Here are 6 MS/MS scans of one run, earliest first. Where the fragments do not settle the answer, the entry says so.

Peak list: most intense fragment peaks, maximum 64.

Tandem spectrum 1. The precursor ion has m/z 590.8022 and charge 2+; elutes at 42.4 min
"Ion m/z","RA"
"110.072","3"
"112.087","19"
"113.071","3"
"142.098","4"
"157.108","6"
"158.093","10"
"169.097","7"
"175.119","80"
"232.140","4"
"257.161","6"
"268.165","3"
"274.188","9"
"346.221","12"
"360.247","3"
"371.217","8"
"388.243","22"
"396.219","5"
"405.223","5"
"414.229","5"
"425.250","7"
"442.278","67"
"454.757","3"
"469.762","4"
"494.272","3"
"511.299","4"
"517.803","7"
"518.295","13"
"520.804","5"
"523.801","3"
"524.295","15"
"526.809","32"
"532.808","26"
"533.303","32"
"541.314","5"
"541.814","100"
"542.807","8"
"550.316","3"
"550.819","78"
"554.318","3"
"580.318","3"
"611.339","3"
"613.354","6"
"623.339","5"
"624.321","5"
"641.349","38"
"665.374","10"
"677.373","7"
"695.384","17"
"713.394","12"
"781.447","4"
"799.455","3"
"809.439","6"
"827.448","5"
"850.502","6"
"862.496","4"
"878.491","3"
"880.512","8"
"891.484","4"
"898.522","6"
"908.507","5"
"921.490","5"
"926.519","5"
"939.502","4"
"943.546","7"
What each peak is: y1 +R at 175.12 | y2 +V at 274.19 | y4 +PA at 442.28 | b1 +[iTRAQ4plex]-S at 232.14 | b2 +R at 388.24 | y1-H2O at 157.11 | y1-NH3 at 158.09 | y2-NH3 at 257.16 | y4-NH3 at 425.25 | y5-H3PO4 at 511.30 | y7-H3PO4 at 695.38 | b2-NH3 at 371.22 | b4-H2O at 554.32 | b5-H3PO4 at 641.35 | b7-H3PO4 at 809.44 | b7-H3PO4 2+ at 405.22 | b8-H3PO4 at 908.51 | b8-H3PO4 2+ at 454.76 | a2 at 360.25 | p-H3PO4 2+ at 541.81 | int. PA at 169.10 | int. PAV at 268.17 | Imm-R-NH3 at 112.09
Candidate peptides:
1) [iTRAQ4plex]-SRPSS[Phospho]PAVR	high
PTMs: an iTRAQ 4-plex tag on the N-terminus and phosphorylation on S5
Monoisotopic mass: 1179.5883 Da
Cleavages seen: 5 of 8

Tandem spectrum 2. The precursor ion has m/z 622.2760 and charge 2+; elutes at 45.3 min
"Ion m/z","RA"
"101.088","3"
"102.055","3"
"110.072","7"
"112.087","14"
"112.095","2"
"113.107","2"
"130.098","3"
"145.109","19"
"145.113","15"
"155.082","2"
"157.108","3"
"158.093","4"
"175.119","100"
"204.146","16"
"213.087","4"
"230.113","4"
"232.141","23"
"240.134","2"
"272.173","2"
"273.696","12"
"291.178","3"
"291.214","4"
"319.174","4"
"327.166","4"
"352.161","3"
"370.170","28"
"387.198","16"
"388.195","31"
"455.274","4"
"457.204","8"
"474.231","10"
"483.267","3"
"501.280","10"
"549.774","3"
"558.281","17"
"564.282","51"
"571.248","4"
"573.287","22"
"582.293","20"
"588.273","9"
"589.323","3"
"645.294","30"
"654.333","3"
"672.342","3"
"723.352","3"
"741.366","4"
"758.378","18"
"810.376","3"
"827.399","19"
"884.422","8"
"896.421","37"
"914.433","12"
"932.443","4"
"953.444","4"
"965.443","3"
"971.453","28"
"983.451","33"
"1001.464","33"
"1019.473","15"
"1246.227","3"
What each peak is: y1 +R at 175.12 | y3 +PD at 387.20 | y4 +S at 474.23 | y5 +N at 588.27 | y6 +G at 645.29 | y7 +L at 758.38 | b1 +[iTRAQ4plex]-S at 232.14 | b2 +S at 319.17 | y1-H2O at 157.11 | y1-NH3 at 158.09 | y3-NH3 at 370.17 | y4-NH3 at 457.20 | y5-NH3 at 571.25 | y8-H3PO4 at 827.40 | y9-H3PO4 at 914.43 | b3-H3PO4 at 388.20 | b4-H3PO4 at 501.28 | b6-H3PO4 at 672.34 | b9-H3PO4 at 971.45 | a1 at 204.15 | a2 at 291.18 | p-H3PO4 2+ at 573.29 | int. PD at 213.09 | Imm-R-NH3 at 112.09 | cleaved tag at 145.11
Candidate peptides:
1) [iTRAQ4plex]-SSS[Phospho]LGNSPDR	high
PTMs: an iTRAQ 4-plex tag on the N-terminus and phosphorylation on S3
Monoisotopic mass: 1242.5363 Da
Cleavages seen: 8 of 9

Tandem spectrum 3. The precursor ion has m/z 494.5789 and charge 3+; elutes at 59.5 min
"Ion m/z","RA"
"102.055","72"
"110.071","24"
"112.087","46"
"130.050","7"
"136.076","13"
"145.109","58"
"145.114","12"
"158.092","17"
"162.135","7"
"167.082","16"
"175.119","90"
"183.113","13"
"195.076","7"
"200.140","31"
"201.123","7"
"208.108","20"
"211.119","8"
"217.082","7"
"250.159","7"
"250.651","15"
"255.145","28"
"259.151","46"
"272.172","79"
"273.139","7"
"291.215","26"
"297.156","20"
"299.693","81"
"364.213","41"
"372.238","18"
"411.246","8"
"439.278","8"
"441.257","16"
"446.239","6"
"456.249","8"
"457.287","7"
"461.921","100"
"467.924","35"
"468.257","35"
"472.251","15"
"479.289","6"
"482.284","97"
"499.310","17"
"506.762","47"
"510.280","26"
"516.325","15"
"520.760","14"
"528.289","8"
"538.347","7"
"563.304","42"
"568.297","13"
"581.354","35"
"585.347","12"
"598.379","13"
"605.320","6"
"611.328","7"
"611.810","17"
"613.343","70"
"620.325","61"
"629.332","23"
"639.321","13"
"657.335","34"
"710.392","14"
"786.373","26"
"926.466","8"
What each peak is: y1 +R at 175.12 | y2 +P at 272.17 | y4 +AR at 499.31 | y4 2+ at 250.16 | y5 +V at 598.38 | y5 2+ at 299.69 | y6 2+ +E at 364.21 | y8 2+ +SE at 472.25 | b1 +[iTRAQ4plex]-N at 259.15 | b2 +L at 372.24 | y1-NH3 at 158.09 | y2-NH3 at 255.15 | y3-NH3 at 411.25 | y4-NH3 at 482.28 | y5-NH3 at 581.35 | y6-NH3 at 710.39 | y8-NH3 at 926.47 | y9-H3PO4 2+ at 506.76 | y10-H3PO4 2+ at 563.30 | b3-H3PO4 at 441.26 | b4-H3PO4 at 528.29 | b5-H3PO4 at 657.34 | b6-H3PO4 at 786.37 | b10-H3PO4 2+ at 605.32 | p-H3PO4 3+ at 461.92 | int. SE at 217.08 | Imm-E at 102.06 | Imm-R-NH3 at 112.09 | cleaved tag at 145.11
Candidate peptides:
1) [iTRAQ4plex]-NLS[Phospho]SEEVARPR	high
PTMs: an iTRAQ 4-plex tag on the N-terminus and phosphorylation on S3
Monoisotopic mass: 1480.7157 Da
Cleavages seen: 8 of 10

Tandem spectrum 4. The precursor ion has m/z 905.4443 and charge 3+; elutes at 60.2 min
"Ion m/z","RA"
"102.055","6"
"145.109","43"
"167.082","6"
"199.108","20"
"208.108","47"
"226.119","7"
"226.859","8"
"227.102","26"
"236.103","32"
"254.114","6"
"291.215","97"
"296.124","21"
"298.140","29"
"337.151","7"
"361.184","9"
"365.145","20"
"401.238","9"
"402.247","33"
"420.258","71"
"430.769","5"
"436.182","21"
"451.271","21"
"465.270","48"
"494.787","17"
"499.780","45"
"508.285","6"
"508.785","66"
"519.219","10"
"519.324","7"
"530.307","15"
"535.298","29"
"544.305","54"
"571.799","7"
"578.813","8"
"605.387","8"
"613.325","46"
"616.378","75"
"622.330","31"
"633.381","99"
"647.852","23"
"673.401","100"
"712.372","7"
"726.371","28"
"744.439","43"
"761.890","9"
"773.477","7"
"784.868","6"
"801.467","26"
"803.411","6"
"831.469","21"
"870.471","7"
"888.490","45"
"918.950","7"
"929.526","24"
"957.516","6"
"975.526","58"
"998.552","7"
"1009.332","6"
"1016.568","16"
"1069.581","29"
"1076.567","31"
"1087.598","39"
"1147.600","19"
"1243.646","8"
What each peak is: y1 +K[iTRAQ4plex] at 291.22 | y2 +E at 420.26 | y3 +V at 519.32 | y4 +P at 616.38 | y5 +G at 673.40 | y6 +A at 744.44 | y7 +S at 831.47 | y8 +G at 888.49 | y9 +S at 975.53 | y10 +T at 1076.57 | y11 +A at 1147.60 | b2 +[iTRAQ4plex]-SE at 361.18 | b3 +K[iTRAQ4plex] at 633.38 | b5 +PA at 801.47 | b5 2+ at 401.24 | b6 +Q at 929.53 | b6 2+ at 465.27 | b7 +S at 1016.57 | b7 2+ at 508.79 | b8 +A at 1087.60 | b8 2+ at 544.31 | y2-H2O at 402.25 | y8-H2O at 870.47 | y9-H2O at 957.52 | b7-H2O at 998.55 | b7-H2O 2+ at 499.78 | b8-H2O at 1069.58 | b8-H2O 2+ at 535.30 | b9-H2O 2+ at 578.81 | b10-H3PO4 at 1243.65 | b10-H3PO4 2+ at 622.33 | a3 at 605.39 | a5 at 773.48 | int. PE-CO at 199.11 | int. AGP at 226.12 | int. PE at 227.10 | int. PEA at 298.14 | Imm-E at 102.06 | cleaved tag at 145.11
Candidate peptides:
1) [iTRAQ4plex]-SEK[iTRAQ4plex]PAQSASS[Phospho]PEATSGSAGPVEK[iTRAQ4plex]	medium
2) [iTRAQ4plex]-SEK[iTRAQ4plex]PAQSAS[Phospho]SPEATSGSAGPVEK[iTRAQ4plex]	very low

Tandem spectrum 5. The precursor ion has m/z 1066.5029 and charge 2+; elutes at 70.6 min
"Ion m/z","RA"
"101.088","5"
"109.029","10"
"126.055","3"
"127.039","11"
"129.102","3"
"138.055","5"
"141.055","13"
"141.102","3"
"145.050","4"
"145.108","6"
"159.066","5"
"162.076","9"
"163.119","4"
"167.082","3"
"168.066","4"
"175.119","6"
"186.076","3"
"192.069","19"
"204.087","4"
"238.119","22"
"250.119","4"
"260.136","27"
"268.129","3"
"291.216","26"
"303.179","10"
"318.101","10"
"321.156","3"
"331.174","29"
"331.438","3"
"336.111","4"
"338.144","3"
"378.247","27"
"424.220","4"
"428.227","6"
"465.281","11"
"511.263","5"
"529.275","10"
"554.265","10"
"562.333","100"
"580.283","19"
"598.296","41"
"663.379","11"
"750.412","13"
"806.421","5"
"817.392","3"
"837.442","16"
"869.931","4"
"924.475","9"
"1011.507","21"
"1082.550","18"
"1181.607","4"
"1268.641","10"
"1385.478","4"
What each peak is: y1 +K[iTRAQ4plex] at 291.22 | y2 +S at 378.25 | y3 +S at 465.28 | y4 +P at 562.33 | y5 +T at 663.38 | y6 +S at 750.41 | y7 +S at 837.44 | y8 +S at 924.48 | y9 +S at 1011.51 | y10 +A at 1082.55 | y11 +V at 1181.61 | y12 +S at 1268.64 | b1 +[iTRAQ4plex]-D at 260.14 | b2 +A at 331.17 | b3 +P at 428.23 | b4 +T at 529.28 | b4-H2O at 511.26 | b5-H3PO4 at 598.30 | a2 at 303.18 | cleaved tag at 145.11
Candidate peptides:
1) [iTRAQ4plex]-DAPTS[Phospho]PASVASSSSTPSSK[iTRAQ4plex]	high
PTMs: an iTRAQ 4-plex tag on the N-terminus, phosphorylation on S5 and an iTRAQ 4-plex tag on K19
Monoisotopic mass: 2130.9926 Da
Cleavages seen: 16 of 18

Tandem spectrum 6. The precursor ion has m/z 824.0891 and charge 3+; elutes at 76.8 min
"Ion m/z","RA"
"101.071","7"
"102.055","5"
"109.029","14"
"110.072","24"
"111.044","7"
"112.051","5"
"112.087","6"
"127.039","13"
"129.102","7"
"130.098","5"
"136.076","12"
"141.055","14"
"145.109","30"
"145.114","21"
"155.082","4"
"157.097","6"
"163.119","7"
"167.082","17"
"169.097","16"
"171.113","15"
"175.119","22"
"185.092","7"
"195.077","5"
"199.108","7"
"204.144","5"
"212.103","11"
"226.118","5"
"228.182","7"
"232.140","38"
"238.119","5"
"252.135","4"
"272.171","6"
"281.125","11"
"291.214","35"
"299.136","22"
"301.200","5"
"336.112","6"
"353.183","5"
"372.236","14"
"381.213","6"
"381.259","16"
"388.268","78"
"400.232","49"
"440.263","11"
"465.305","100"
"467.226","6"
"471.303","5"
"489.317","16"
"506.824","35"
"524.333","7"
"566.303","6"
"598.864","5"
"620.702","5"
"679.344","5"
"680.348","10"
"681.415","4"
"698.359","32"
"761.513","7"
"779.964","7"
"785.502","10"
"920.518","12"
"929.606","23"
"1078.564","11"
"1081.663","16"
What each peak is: y1 +K[iTRAQ4plex] at 291.21 | y2 +P at 388.27 | y3 +T at 489.32 | y4 +K[iTRAQ4plex] at 761.51 | y4 2+ at 381.26 | y6 +PA at 929.61 | y6 2+ at 465.31 | b1 +[iTRAQ4plex]-S at 232.14 | b3 +PA at 400.23 | b6 +PSN at 698.36 | y3-H2O at 471.30 | y7-H3PO4 2+ at 506.82 | y9-H3PO4 2+ at 598.86 | b5-H2O at 566.30 | b6-H2O at 680.35 | b10-H3PO4 at 1078.56 | a1 at 204.14 | a2 at 301.20 | a3 at 372.24 | int. PS-CO at 157.10 | int. PS-H2O at 167.08 | int. PA at 169.10 | int. PT-CO at 171.11 | int. PS at 185.09 | int. PT at 199.11 | int. NP at 212.10 | int. PSN-H2O at 281.13 | int. PSN at 299.14 | int. PAPS at 353.18 | int. PAPSN at 467.23 | cleaved tag at 145.11
Candidate peptides:
1) [iTRAQ4plex]-SPAPSNPTLS[Phospho]PST[Phospho]PAK[iTRAQ4plex]TPK[iTRAQ4plex]	low
2) [iTRAQ4plex]-SPAPSNPT[Phospho]LSPST[Phospho]PAK[iTRAQ4plex]TPK[iTRAQ4plex]	very low
3) [iTRAQ4plex]-SPAPSNPTLS[Phospho]PS[Phospho]TPAK[iTRAQ4plex]TPK[iTRAQ4plex]	very low

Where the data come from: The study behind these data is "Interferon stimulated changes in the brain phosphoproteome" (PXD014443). The sample was prepared from Mus musculus. The sample: material: primary astrocytes; extract: singly phosphorylated peptides; fraction: 2. Digested with trypsin. Mass spectrometer: Q Exactive.